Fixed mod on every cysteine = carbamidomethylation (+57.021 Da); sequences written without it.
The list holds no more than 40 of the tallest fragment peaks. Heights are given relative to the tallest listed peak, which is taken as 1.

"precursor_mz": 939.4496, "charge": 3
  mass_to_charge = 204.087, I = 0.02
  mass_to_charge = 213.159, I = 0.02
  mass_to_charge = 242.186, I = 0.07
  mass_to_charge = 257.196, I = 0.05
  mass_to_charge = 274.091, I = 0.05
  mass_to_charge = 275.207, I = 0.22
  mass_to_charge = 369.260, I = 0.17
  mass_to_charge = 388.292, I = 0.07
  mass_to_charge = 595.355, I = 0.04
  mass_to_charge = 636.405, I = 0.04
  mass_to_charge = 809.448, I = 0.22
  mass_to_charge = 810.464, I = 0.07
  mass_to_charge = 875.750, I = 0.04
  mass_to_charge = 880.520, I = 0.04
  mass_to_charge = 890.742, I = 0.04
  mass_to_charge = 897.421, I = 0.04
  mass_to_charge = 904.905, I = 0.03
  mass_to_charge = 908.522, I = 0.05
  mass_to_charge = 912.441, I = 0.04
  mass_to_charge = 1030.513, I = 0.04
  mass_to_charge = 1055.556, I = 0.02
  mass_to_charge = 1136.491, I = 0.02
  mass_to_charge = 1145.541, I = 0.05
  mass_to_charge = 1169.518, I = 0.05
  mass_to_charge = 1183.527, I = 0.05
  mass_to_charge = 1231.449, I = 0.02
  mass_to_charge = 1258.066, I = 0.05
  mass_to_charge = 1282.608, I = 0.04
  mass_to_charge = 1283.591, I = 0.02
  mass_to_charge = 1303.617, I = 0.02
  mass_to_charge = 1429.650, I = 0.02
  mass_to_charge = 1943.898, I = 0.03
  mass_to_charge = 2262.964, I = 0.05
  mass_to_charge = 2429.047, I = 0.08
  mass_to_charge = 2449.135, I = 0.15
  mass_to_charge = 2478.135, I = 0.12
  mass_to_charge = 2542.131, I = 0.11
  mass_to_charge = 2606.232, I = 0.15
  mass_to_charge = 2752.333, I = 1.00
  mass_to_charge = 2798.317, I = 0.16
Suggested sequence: LVRPEVDVM[+15.9949]CTAFHDNEETFLKK plus a sodium ion in place of a proton (+21.982 Da), site not determined (prob. 0.90)
Protein match: Albumin (ALB, P02768)
Precursor neutral mass: 2815.327 Da
Labelled peaks:
  mass_to_charge = 204.087, I = 0.02, label = unknown
  mass_to_charge = 213.159, I = 0.02, label = b2
  mass_to_charge = 242.186, I = 0.07, label = unknown
  mass_to_charge = 257.196, I = 0.05, label = y2-H2O
  mass_to_charge = 274.091, I = 0.05, label = unknown
  mass_to_charge = 275.207, I = 0.22, label = y2
  mass_to_charge = 369.260, I = 0.17, label = b3
  mass_to_charge = 388.292, I = 0.07, label = y3
  mass_to_charge = 595.355, I = 0.04, label = b5
  mass_to_charge = 636.405, I = 0.04, label = y5
  mass_to_charge = 809.448, I = 0.22, label = b7
  mass_to_charge = 810.464, I = 0.07, label = unknown
  mass_to_charge = 875.750, I = 0.04, label = unknown
  mass_to_charge = 880.520, I = 0.04, label = a8
  mass_to_charge = 890.742, I = 0.04, label = unknown
  mass_to_charge = 897.421, I = 0.04, label = unknown
  mass_to_charge = 904.905, I = 0.03, label = unknown
  mass_to_charge = 908.522, I = 0.05, label = b8
  mass_to_charge = 912.441, I = 0.04, label = unknown
  mass_to_charge = 1030.513, I = 0.04, label = y8
  mass_to_charge = 1055.556, I = 0.02, label = b9
  mass_to_charge = 1136.491, I = 0.02, label = unknown
  mass_to_charge = 1145.541, I = 0.05, label = y9
  mass_to_charge = 1169.518, I = 0.05, label = unknown
  mass_to_charge = 1183.527, I = 0.05, label = unknown
  mass_to_charge = 1231.449, I = 0.02, label = unknown
  mass_to_charge = 1258.066, I = 0.05, label = unknown
  mass_to_charge = 1282.608, I = 0.04, label = y10
  mass_to_charge = 1283.591, I = 0.02, label = unknown
  mass_to_charge = 1303.617, I = 0.02, label = unknown
  mass_to_charge = 1429.650, I = 0.02, label = y11
  mass_to_charge = 1943.898, I = 0.03, label = y16-CH4SO
  mass_to_charge = 2262.964, I = 0.05, label = unknown
  mass_to_charge = 2429.047, I = 0.08, label = b20
  mass_to_charge = 2449.135, I = 0.15, label = unknown
  mass_to_charge = 2478.135, I = 0.12, label = b21-CH4SO
  mass_to_charge = 2542.131, I = 0.11, label = b21
  mass_to_charge = 2606.232, I = 0.15, label = b22-CH4SO
  mass_to_charge = 2752.333, I = 1.00, label = unknown
  mass_to_charge = 2798.317, I = 0.16, label = unknown

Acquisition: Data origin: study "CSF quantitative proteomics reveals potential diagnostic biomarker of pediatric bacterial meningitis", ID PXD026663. Species: Homo sapiens. Protease used: trypsin. The experiment used Q Exactive as its mass spectrometer. Fragments with a clear isotope pattern were recalculated as singly charged ions.